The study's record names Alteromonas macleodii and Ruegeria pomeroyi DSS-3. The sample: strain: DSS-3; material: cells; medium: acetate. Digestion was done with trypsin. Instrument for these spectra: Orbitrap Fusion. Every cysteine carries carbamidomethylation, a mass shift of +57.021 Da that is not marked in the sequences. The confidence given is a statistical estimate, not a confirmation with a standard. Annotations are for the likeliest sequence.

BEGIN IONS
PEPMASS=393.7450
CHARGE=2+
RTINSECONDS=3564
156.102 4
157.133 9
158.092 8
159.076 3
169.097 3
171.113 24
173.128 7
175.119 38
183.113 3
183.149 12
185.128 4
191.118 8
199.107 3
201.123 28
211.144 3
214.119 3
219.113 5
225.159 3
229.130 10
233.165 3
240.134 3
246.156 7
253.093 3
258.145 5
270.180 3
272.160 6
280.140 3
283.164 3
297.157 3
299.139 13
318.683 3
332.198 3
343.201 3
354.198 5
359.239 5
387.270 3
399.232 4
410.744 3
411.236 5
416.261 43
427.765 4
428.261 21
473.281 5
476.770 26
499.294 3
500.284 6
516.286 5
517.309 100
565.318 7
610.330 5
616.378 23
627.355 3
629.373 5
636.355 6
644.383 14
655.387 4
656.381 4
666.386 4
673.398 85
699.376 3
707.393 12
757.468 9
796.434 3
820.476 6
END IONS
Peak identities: 175.12 -> y1, 246.16 -> y2, 359.24 -> y3, 416.26 -> y4, 517.31 -> y5, 616.38 -> y6, 673.40 -> y7, 171.11 -> b2, 270.18 -> b3, 158.09 -> y1-NH3, 229.13 -> y2-NH3, 399.23 -> y4-NH3, 499.29 -> y5-H2O, 500.28 -> y5-NH3, 655.39 -> y7-H2O, 157.13 -> int LA-CO, 159.08 -> int TG, 173.13 -> int VT-CO, 183.11 -> int VT-H2O, 185.13 -> int LA, 201.12 -> int VT, 240.13 -> int GVT-H2O, 258.15 -> int GVT, 272.16 -> int TGL
Assignment: LGVTGLAR 99%
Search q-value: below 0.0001; Source protein: YcjX family protein (SPO3142, Q5LNR1); Position in protein: 32-39; Protein's organism: Ruegeria pomeroyi